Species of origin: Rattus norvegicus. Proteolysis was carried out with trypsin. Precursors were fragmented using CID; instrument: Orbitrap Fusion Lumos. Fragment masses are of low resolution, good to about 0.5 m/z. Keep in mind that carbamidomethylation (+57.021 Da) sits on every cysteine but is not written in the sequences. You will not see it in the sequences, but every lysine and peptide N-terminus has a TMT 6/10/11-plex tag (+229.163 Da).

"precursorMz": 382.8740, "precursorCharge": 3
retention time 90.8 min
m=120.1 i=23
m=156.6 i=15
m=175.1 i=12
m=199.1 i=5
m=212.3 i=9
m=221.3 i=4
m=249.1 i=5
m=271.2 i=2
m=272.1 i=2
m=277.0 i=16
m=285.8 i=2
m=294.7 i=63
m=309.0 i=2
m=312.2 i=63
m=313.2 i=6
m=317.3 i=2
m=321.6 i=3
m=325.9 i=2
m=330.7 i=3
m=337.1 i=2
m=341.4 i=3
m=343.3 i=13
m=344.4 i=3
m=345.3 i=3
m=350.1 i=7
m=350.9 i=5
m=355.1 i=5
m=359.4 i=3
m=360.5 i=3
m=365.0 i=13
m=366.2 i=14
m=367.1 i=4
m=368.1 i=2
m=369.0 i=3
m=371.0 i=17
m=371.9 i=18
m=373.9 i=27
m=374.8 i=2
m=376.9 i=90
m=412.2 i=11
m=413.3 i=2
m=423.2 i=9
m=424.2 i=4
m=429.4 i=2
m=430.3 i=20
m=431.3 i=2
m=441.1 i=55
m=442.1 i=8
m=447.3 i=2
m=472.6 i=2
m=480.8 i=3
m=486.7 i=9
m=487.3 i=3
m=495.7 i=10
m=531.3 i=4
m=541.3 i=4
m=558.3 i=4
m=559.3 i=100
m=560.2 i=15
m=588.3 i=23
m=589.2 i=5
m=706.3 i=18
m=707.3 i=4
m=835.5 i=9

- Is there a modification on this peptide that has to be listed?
  No, nothing to report.

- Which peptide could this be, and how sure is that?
  ISEFEHR - near certain

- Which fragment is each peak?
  {"120.1": "imm. F", "156.6": "y2++", "175.1": "y1", "294.7": "y4++", "312.2": "y2", "343.3": "b1", "376.9": "precursor-H2O+++", "412.2": "b2-H2O", "413.3": "b2-H2O isotope", "423.2": "y3-H2O", "430.3": "b2", "431.3": "b2 isotope", "441.1": "y3", "442.1": "y3 isotope", "486.7": "b6++", "531.3": "a3", "541.3": "b3-H2O", "559.3": "b3", "560.2": "b3 isotope", "588.3": "y4", "589.2": "y4 isotope", "706.3": "b4", "707.3": "b4 isotope", "835.5": "b5"}

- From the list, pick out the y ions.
  y1, y2, y3 and y4.

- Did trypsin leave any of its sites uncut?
  None present.